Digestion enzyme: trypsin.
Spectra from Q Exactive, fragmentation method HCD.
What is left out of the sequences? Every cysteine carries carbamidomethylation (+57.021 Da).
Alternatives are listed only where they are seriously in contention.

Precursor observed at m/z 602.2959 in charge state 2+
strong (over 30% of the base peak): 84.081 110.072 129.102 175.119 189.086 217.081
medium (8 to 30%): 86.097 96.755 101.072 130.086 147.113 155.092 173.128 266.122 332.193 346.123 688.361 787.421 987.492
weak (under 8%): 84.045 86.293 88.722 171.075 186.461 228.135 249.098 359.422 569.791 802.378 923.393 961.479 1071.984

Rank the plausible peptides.
* SEEAVNELNAK, probability 0.99

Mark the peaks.
129.102 -> y1-H2O | 217.081 -> b2 | 84.081 -> immonium K-NH3 | 189.086 -> a2 | 86.097 -> immonium L/I | 147.113 -> y1 | 130.086 -> y1-NH3 | 787.421 -> y7 | 346.123 -> b3 | 688.361 -> y6 | 332.193 -> y3 | 987.492 -> y9 | 84.045 -> immonium E-H2O